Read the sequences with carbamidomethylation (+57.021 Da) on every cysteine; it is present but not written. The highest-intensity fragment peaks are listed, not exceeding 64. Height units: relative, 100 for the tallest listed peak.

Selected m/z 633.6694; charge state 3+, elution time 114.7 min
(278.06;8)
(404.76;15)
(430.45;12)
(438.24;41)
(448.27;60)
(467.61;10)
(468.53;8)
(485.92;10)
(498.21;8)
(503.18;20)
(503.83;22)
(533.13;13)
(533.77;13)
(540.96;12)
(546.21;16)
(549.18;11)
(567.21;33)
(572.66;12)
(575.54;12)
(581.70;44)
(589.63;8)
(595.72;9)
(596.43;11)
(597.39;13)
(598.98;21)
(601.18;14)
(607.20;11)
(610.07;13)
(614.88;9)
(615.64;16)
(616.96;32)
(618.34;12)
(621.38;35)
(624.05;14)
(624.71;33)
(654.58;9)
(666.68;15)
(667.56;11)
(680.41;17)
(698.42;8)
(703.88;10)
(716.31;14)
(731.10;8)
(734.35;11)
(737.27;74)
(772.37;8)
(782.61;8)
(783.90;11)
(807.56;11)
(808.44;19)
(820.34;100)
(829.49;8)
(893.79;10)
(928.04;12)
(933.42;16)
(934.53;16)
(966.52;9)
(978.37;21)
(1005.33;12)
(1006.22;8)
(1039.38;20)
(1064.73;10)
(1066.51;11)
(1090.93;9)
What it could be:
1. ETCLITFLLAGIECPR(+6.02) (confidence 99%)
PTMs: a heavy SILAC label on R16 | Elemental formula: C77[13C]6H137N21O25S2 | Mass error: +6.7 ppm | Intensity explained: 27% | Bond coverage: 8 of 15 | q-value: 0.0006 | From protein: Staphylococcal nuclease domain-containing protein 1 (Snd1, Q78PY7) | Location: 547-562 | Species: Mus musculus
Fragment assignments: 278.06 = y2, 438.24 = y3, 567.21 = y4, 680.41 = y5, 737.27 = y6, 808.44 = y7, 404.76 = y7(2+), 698.42 = y12(2+), 978.37 = b8, 546.21 = b9(2+), 581.70 = b10(2+), 549.18 = y4-H2O

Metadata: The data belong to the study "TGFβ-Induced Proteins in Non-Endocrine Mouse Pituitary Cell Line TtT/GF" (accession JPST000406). The sample under study is from Mus musculus. The sample: strain: TtT/GF; material: cultured cells; silac mix: vehicle (light) and SB431542 TGFβ receptor I inhibitor (heavy); fraction: fraction 3. The protease here was trypsin. Mass spectrometer used: LTQ Orbitrap. Low-resolution MS/MS; allow 0.5 m/z on fragment masses.